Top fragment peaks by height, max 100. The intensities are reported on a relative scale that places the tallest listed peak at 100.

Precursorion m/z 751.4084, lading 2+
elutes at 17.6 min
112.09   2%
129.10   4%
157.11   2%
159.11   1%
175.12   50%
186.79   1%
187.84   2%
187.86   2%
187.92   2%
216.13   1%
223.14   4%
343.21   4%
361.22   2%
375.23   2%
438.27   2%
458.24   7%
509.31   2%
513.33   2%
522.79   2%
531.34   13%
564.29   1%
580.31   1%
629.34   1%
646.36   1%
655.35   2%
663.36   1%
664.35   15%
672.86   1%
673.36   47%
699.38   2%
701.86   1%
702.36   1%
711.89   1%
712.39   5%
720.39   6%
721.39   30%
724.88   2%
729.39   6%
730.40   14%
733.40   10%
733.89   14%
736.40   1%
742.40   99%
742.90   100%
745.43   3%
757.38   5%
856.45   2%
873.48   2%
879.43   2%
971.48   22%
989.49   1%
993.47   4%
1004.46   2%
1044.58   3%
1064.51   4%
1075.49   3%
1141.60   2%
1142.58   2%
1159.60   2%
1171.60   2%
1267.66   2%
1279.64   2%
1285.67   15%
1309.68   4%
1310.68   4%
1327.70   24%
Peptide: SVRDVAEVDTVRR (0.99)
Modified residues: none
Calculated mass: 1500.8009 Da
Intensity explained: 66%
Cleavages seen: 7 of 12
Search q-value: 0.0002
Taxon: Homo sapiens
Measured neutral mass: 1500.802 Da
Order not fixed by the main ion series: S1-R3, V5-E7, T10-V11
Matched peaks:
175.12 y1
531.34 y4
646.36 y5
745.43 y6
1044.58 y9
522.79 y9^2
1159.60 y10
580.31 y10^2
343.21 b3
458.24 b4
757.38 b7
856.45 b8
971.48 b9
1171.60 b11
1327.70 b12
664.35 b12^2
157.11 y1-H2O
513.33 y4-H2O
629.34 y5-NH3
1141.60 y10-H2O
1142.58 y10-NH3
699.38 y12-NH3^2
1309.68 b12-H2O
655.35 b12-H2O^2
159.11 a2
729.39 a7
742.40 parent-H2O^2
742.90 parent-NH3^2
112.09 R-NH3 immonium
1310.68 b12-H2O+i

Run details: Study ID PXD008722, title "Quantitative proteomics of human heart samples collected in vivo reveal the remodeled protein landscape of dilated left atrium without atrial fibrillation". Sample from Homo sapiens. Conditions of this sample: material: right atrium biopsy; clinical group: mitral valve regurgitation; fraction: 7. Digestion enzyme: trypsin. The mass spectrometer used was Q Exactive, with HCD as the fragmentation method.